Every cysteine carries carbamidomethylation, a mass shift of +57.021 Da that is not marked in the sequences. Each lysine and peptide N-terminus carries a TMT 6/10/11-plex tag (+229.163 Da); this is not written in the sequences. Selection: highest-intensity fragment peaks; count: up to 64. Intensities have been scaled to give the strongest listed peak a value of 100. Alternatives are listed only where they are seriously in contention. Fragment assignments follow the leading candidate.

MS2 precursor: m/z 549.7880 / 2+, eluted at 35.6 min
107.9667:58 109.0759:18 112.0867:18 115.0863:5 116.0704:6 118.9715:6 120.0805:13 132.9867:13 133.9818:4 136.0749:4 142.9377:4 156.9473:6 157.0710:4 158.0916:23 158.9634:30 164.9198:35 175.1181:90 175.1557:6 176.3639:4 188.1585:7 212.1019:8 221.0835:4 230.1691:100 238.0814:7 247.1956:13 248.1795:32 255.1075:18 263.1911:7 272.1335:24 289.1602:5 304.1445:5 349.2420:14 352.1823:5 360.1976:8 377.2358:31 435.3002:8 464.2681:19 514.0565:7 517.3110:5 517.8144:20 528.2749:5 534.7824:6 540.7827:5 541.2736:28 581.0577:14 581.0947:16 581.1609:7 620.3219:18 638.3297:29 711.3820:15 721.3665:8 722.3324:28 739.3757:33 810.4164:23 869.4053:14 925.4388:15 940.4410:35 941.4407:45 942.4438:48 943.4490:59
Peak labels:
* 175.1181 = y1 +R
* 289.1602 = y2 +N
* 360.1976 = y3 +A
* 722.3324 = y7
* 377.2358 = b1 +F
* 464.2681 = b2 +S
* 638.3297 = b4 +SS
* 739.3757 = b5 +T
* 810.4164 = b6 +A
* 158.0916 = y1-NH3
* 272.1335 = y2-NH3
* 620.3219 = b4-H2O
* 721.3665 = b5-H2O
* 349.2420 = a1
* 711.3820 = a5
* 540.7827 = precursor-H2O++
* 541.2736 = precursor-NH3++
* 112.0867 = Imm-R-NH3
* 120.0805 = Imm-F
* 230.1691 = cleaved tag
Putative peptide: FSSSTANR
Confidence in the match: 99%
Not ruled out: none found
Mods: only the fixed ones | Mass error: -4.9 ppm | Bond coverage: 6 of 7 | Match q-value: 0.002 | Species: Mus musculus | Precursor neutral mass: 1097.561 Da

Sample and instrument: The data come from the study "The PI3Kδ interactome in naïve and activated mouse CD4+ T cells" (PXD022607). Sample from Mus musculus. Experimental condition: material: CD4+ T cell blasts; extract: streptavidin affinity purification; mixed: p110δ-AviTag vs control pull-down, unstimulated vs TCR-stimulated. The peptides come from proteins digested with trypsin. The spectra come from Q Exactive Plus, and fragmentation was by HCD.